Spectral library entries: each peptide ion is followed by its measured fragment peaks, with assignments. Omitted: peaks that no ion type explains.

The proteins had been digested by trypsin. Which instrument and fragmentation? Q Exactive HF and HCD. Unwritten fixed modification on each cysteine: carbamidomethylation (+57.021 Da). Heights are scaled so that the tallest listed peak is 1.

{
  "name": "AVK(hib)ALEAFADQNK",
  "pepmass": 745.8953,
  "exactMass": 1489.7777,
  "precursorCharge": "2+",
  "mz": [171.113, 261.156, 371.203, 385.245, 389.214, 399.261, 456.282, 504.241, 569.367, 575.278, 660.844, 722.347, 793.383, 904.418, 922.425, 1035.513, 1106.547, 1320.680],
  "intensity": [0.160, 0.105, 0.070, 0.760, 0.151, 0.194, 0.270, 0.212, 0.068, 0.228, 0.170, 0.391, 0.474, 0.109, 0.591, 0.724, 1.000, 0.218],
  "label": ["b2", "y2", "y3-H2O", "b3", "y3", "int K(hib)AL", "b4", "y4", "b5", "y5", "y11^2", "y6", "y7", "y8-H2O", "y8", "y9", "y10", "y11"]
}
Match confidence: 0.90

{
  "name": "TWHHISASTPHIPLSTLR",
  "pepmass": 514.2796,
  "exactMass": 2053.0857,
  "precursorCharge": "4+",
  "mz": [159.092, 175.119, 183.149, 207.124, 211.144, 235.119, 251.150, 260.139, 275.125, 288.134, 324.147, 338.172, 343.713, 348.203, 372.683, 381.688, 417.207, 419.204, 425.194, 451.718, 476.283, 502.241, 511.247, 517.311, 534.258, 550.768, 559.772, 562.252, 589.367, 589.661, 628.303, 669.397, 675.338, 686.420, 690.387, 746.930, 799.505, 833.407, 920.438, 1003.473, 1021.479, 1033.618],
  "intensity": [0.017, 0.053, 0.107, 0.102, 0.038, 0.062, 0.026, 0.100, 0.033, 0.038, 0.019, 0.022, 0.201, 0.018, 0.018, 0.020, 0.020, 0.083, 0.065, 0.027, 0.184, 0.111, 0.066, 0.045, 0.026, 0.045, 0.025, 0.078, 0.091, 0.028, 0.100, 0.027, 0.023, 1.000, 0.023, 0.016, 0.057, 0.019, 0.019, 0.058, 0.039, 0.040],
  "label": ["imm W", "y1", "int IP-CO", "int PH-CO", "int IP", "int PH", "int HI", "a2", "int HH", "b2", "int WH", "b5^2", "y6^2", "int PHI", "b6-H2O^2", "b6^2", "b7^2", "b11^3", "b3", "b8-H2O^2", "y4", "b9-H2O^2", "b9^2", "y9^2", "a4", "b10-H2O^2", "b10^2", "b4", "y5", "y16^3", "b11^2", "y6-NH3", "b5", "y6", "y13^2", "y14^2", "y7", "b7", "b8", "b9-H2O", "b9", "y9"]
}
Match confidence: 0.99

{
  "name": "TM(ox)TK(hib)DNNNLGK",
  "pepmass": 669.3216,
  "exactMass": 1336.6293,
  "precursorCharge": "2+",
  "mz": [185.092, 186.124, 204.134, 231.079, 249.090, 286.140, 316.186, 317.218, 332.127, 350.138, 431.214, 431.261, 494.757, 536.274, 545.305, 546.258, 637.321, 659.347, 774.373, 988.506, 1071.536, 1089.553, 1117.485],
  "intensity": [0.153, 0.084, 0.710, 0.053, 0.672, 0.060, 0.054, 0.180, 0.090, 0.163, 0.043, 0.077, 0.050, 0.102, 0.050, 0.050, 0.149, 0.225, 0.545, 0.415, 0.096, 1.000, 0.047],
  "label": ["b2-CH4SO", "y2-H2O", "y2", "b2-H2O", "b2", "b3-CH4SO", "int TK(hib)", "y3", "b3-H2O", "b3", "int TK(hib)D", "y4", "y8^2", "y9-H2O^2", "y5", "b4-H2O", "p-CH4SO^2", "y6", "y7", "y8", "y9-H2O", "y9", "b9-NH3"]
}
Match confidence: 0.90

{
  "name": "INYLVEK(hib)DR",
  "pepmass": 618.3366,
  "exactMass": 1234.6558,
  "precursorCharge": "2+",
  "mz": [175.119, 200.139, 211.108, 228.134, 249.159, 250.118, 277.154, 278.113, 290.146, 330.165, 363.203, 374.171, 391.197, 487.254, 490.266, 504.280, 615.308, 633.320, 732.388, 845.472, 1008.536, 1105.550, 1122.577],
  "intensity": [0.186, 0.097, 0.121, 0.790, 0.088, 0.092, 0.062, 0.085, 0.043, 0.097, 0.030, 0.036, 0.400, 0.042, 0.033, 0.173, 0.038, 0.541, 1.000, 0.557, 0.668, 0.039, 0.177],
  "label": ["y1", "a2", "b2-NH3", "b2", "int YL-CO", "int NY-CO", "int YL", "int NY", "y2", "int K(hib)D", "a3", "b3-NH3", "b3", "b4-NH3", "int NYLV", "b4", "y4-H2O", "y4", "b6", "y6", "y7", "y8-NH3", "y8"]
}
Match confidence: 0.90

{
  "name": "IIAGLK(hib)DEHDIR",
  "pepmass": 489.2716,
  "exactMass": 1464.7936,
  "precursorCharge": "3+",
  "mz": [157.133, 171.113, 175.119, 185.128, 199.180, 227.175, 242.150, 288.203, 328.222, 330.166, 385.243, 403.230, 456.280, 497.164, 499.749, 540.288, 556.290, 584.801, 611.314, 620.320, 651.321, 669.332, 676.861, 784.359, 998.488, 1168.590],
  "intensity": [0.058, 0.036, 0.190, 0.025, 1.000, 0.281, 0.074, 0.942, 0.023, 0.029, 0.036, 0.123, 0.056, 0.026, 0.217, 0.149, 0.131, 0.262, 0.096, 0.681, 0.026, 0.159, 0.081, 0.551, 0.270, 0.049],
  "label": ["int IA-CO", "int GL", "y1", "int IA", "a2", "b2", "int IAG", "y2", "int LK(hib)", "int K(hib)D", "int GLK(hib)", "y3", "int AGLK(hib)", "int DEHD", "y7^2", "y4", "y8^2", "y9^2", "y10-H2O^2", "y10^2", "y5-H2O", "y5", "y11^2", "y6", "y7", "y9"]
}
Match confidence: 0.90